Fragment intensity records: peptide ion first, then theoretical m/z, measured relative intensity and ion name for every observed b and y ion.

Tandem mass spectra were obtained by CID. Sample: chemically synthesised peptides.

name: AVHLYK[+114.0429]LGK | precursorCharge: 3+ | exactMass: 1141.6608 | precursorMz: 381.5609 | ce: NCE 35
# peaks
• m/z 147.1128 intensiteit 5 (y(1))
• m/z 171.1128 intensiteit 8 (b(2))
• m/z 204.1343 intensiteit 35 (y(2))
• m/z 280.1818 intensiteit 6 (y(4)^2)
• m/z 292.6632 intensiteit 2 (b(5)^2)
• m/z 308.1717 intensiteit 11 (b(3))
• m/z 317.2183 intensiteit 69 (y(3))
• m/z 361.7134 intensiteit 6 (y(5)^2)
• m/z 413.7321 intensiteit 55 (b(6)^2)
• m/z 418.2554 intensiteit 8 (y(6)^2)
• m/z 421.2558 intensiteit 15 (b(4))
• m/z 470.2742 intensiteit 29 (b(7)^2)
• m/z 486.7849 intensiteit 100 (y(7)^2)
• m/z 498.7849 intensiteit 8 (b(8)^2)
• m/z 536.3191 intensiteit 12 (y(8)^2)
• m/z 559.3562 intensiteit 10 (y(4))
• m/z 584.3191 intensiteit 17 (b(5))
• m/z 722.4196 intensiteit 4 (y(5))
• m/z 826.4570 intensiteit 3 (b(6))
• m/z 835.5036 intensiteit 3 (y(6))

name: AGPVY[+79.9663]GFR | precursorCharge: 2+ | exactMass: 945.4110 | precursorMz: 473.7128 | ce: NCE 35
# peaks
• m/z 226.1186 intensiteit 1 (b(3))
• m/z 325.1870 intensiteit 2 (b(4))
• m/z 379.2088 intensiteit 7 (y(3))
• m/z 409.6835 intensiteit 100 (y(6)^2)
• m/z 438.1942 intensiteit 10 (y(7)^2)
• m/z 568.2167 intensiteit 5 (b(5))
• m/z 622.2385 intensiteit 10 (y(4))
• m/z 721.3069 intensiteit 2 (y(5))
• m/z 818.3597 intensiteit 1 (y(6))

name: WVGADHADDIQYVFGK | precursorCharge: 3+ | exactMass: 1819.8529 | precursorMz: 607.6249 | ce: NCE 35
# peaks
• m/z 286.1550 intensiteit 7 (b(2))
• m/z 351.2027 intensiteit 3 (y(3))
• m/z 371.2001 intensiteit 3 (y(6)^2)
• m/z 427.7422 intensiteit 1 (y(7)^2)
• m/z 450.2711 intensiteit 3 (y(4))
• m/z 484.1989 intensiteit 1 (b(9)^2)
• m/z 529.2405 intensiteit 2 (b(5))
• m/z 540.7409 intensiteit 2 (b(10)^2)
• m/z 542.7691 intensiteit 2 (y(9)^2)
• m/z 578.2877 intensiteit 2 (y(10)^2)
• m/z 613.3344 intensiteit 5 (y(5))
• m/z 686.3018 intensiteit 1 (b(12)^2)
• m/z 704.3306 intensiteit 1 (y(12)^2)
• m/z 739.8492 intensiteit 2 (y(13)^2)
• m/z 741.3930 intensiteit 9 (y(6))
• m/z 768.3599 intensiteit 100 (y(14)^2)
• m/z 817.8941 intensiteit 9 (y(15)^2)
• m/z 837.8810 intensiteit 2 (b(15)^2)
• m/z 854.4771 intensiteit 2 (y(7))
• m/z 969.5040 intensiteit 1 (y(8))

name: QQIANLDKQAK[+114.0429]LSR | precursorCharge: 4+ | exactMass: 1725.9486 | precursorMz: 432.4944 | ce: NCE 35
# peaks
• m/z 175.1190 intensiteit 3 (y(1))
• m/z 257.1244 intensiteit 2 (b(2))
• m/z 262.1510 intensiteit 17 (y(2))
• m/z 309.1901 intensiteit 14 (y(4)^2)
• m/z 315.5261 intensiteit 8 (y(7)^3)
• m/z 344.7086 intensiteit 9 (y(5)^2)
• m/z 353.8683 intensiteit 11 (y(8)^3)
• m/z 370.2085 intensiteit 3 (b(3))
• m/z 375.2350 intensiteit 44 (y(3))
• m/z 408.7379 intensiteit 4 (y(6)^2)
• m/z 441.2456 intensiteit 3 (b(4))
• m/z 451.5809 intensiteit 2 (b(11)^3)
• m/z 453.2564 intensiteit 100 (y(11)^3)
• m/z 456.2509 intensiteit 2 (b(8)^2)
• m/z 472.7854 intensiteit 39 (y(7)^2)
• m/z 489.2756 intensiteit 3 (b(12)^3)
• m/z 490.9511 intensiteit 68 (y(12)^3)
• m/z 520.2802 intensiteit 3 (b(9)^2)
• m/z 530.2989 intensiteit 86 (y(8)^2)
• m/z 555.2885 intensiteit 25 (b(5))
• m/z 555.7988 intensiteit 9 (b(10)^2)
• m/z 586.8409 intensiteit 41 (y(9)^2)
• m/z 617.3729 intensiteit 3 (y(4))
• m/z 643.8624 intensiteit 10 (y(10)^2)
• m/z 668.3726 intensiteit 2 (b(6))
• m/z 679.3810 intensiteit 6 (y(11)^2)
• m/z 688.4100 intensiteit 1 (y(5))
• m/z 735.9230 intensiteit 3 (y(12)^2)
• m/z 783.3995 intensiteit 1 (b(7))
• m/z 816.4686 intensiteit 1 (y(6))

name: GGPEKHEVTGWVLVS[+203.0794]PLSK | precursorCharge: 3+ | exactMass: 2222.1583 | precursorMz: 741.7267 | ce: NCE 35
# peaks
• m/z 341.1456 intensiteit 2 (b(4))
• m/z 368.1747 intensiteit 2 (b(7)^2)
• m/z 417.2344 intensiteit 3 (y(6)^2)
• m/z 444.2816 intensiteit 30 (y(4))
• m/z 468.2327 intensiteit 7 (b(9)^2)
• m/z 469.2405 intensiteit 4 (b(5))
• m/z 473.7764 intensiteit 3 (y(7)^2)
• m/z 496.7434 intensiteit 8 (b(10)^2)
• m/z 523.3106 intensiteit 2 (y(8)^2)
• m/z 589.7831 intensiteit 71 (b(11)^2)
• m/z 606.2994 intensiteit 1 (b(6))
• m/z 616.3503 intensiteit 4 (y(9)^2)
• m/z 639.3173 intensiteit 93 (b(12)^2)
• m/z 695.8593 intensiteit 100 (b(13)^2)
• m/z 734.3931 intensiteit 27 (y(5))
• m/z 735.3420 intensiteit 6 (b(7))
• m/z 744.9191 intensiteit 2 (y(12)^2)
• m/z 745.3936 intensiteit 9 (b(14)^2)
• m/z 809.4404 intensiteit 2 (y(13)^2)
• m/z 833.4615 intensiteit 43 (y(6))
• m/z 834.4105 intensiteit 29 (b(8))
• m/z 877.9698 intensiteit 6 (y(14)^2)
• m/z 890.4492 intensiteit 19 (b(15)^2)
• m/z 935.4581 intensiteit 5 (b(9))
• m/z 938.9756 intensiteit 4 (b(16)^2)
• m/z 942.0173 intensiteit 2 (y(15)^2)
• m/z 946.5455 intensiteit 46 (y(7))
• m/z 992.4796 intensiteit 6 (b(10))
• m/z 995.5176 intensiteit 4 (b(17)^2)
• m/z 1039.0337 intensiteit 2 (b(18)^2)
• m/z 1045.6140 intensiteit 19 (y(8))
• m/z 1178.5588 intensiteit 3 (b(11))
• m/z 1231.6932 intensiteit 2 (y(9))
• m/z 1277.6273 intensiteit 6 (b(12))
• m/z 1288.7147 intensiteit 2 (y(10))
• m/z 1390.7114 intensiteit 2 (b(13))
• m/z 1489.7798 intensiteit 4 (b(14))

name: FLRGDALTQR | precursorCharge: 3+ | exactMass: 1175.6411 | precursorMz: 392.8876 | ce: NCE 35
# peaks
• m/z 175.1190 intensiteit 4 (y(1))
• m/z 202.6162 intensiteit 13 (y(3)^2)
• m/z 259.1583 intensiteit 11 (y(4)^2)
• m/z 261.1598 intensiteit 4 (b(2))
• m/z 295.1583 intensiteit 10 (b(5)^2)
• m/z 303.1775 intensiteit 18 (y(2))
• m/z 330.6768 intensiteit 10 (b(6)^2)
• m/z 387.2189 intensiteit 41 (b(7)^2)
• m/z 404.2252 intensiteit 100 (y(3))
• m/z 417.2609 intensiteit 17 (b(3))
• m/z 437.7427 intensiteit 7 (b(8)^2)
• m/z 458.7516 intensiteit 14 (y(8)^2)
• m/z 474.2823 intensiteit 2 (b(4))
• m/z 501.7720 intensiteit 1 (b(9)^2)
• m/z 515.2936 intensiteit 7 (y(9)^2)
• m/z 517.3093 intensiteit 8 (y(4))
• m/z 588.3464 intensiteit 2 (y(5))
• m/z 589.3093 intensiteit 21 (b(5))
• m/z 660.3464 intensiteit 32 (b(6))
• m/z 773.4304 intensiteit 7 (b(7))

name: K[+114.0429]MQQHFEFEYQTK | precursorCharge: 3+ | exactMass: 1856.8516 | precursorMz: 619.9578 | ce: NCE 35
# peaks
• m/z 248.1605 intensiteit 8 (y(2))
• m/z 374.1856 intensiteit 23 (b(2))
• m/z 376.2191 intensiteit 10 (y(3))
• m/z 384.1845 intensiteit 27 (b(5)^2)
• m/z 408.2003 intensiteit 10 (y(6)^2)
• m/z 457.7187 intensiteit 41 (b(6)^2)
• m/z 472.7216 intensiteit 1 (y(7)^2)
• m/z 502.2442 intensiteit 16 (b(3))
• m/z 522.2400 intensiteit 98 (b(7)^2)
• m/z 539.2824 intensiteit 54 (y(4))
• m/z 546.2559 intensiteit 20 (y(8)^2)
• m/z 595.7742 intensiteit 73 (b(8)^2)
• m/z 614.7853 intensiteit 4 (y(9)^2)
• m/z 630.3028 intensiteit 9 (b(4))
• m/z 660.2955 intensiteit 33 (b(9)^2)
• m/z 668.3250 intensiteit 35 (y(5))
• m/z 678.8146 intensiteit 10 (y(10)^2)
• m/z 741.8271 intensiteit 13 (b(10)^2)
• m/z 742.8439 intensiteit 46 (y(11)^2)
• m/z 767.3617 intensiteit 24 (b(5))
• m/z 805.8564 intensiteit 24 (b(11)^2)
• m/z 808.3641 intensiteit 33 (y(12)^2)
• m/z 815.3934 intensiteit 100 (y(6))
• m/z 856.3803 intensiteit 17 (b(12)^2)
• m/z 914.4301 intensiteit 3 (b(6))
• m/z 944.4360 intensiteit 68 (y(7))
• m/z 1043.4728 intensiteit 6 (b(7))
• m/z 1091.5044 intensiteit 30 (y(8))
• m/z 1228.5634 intensiteit 4 (y(9))
• m/z 1319.5837 intensiteit 1 (b(9))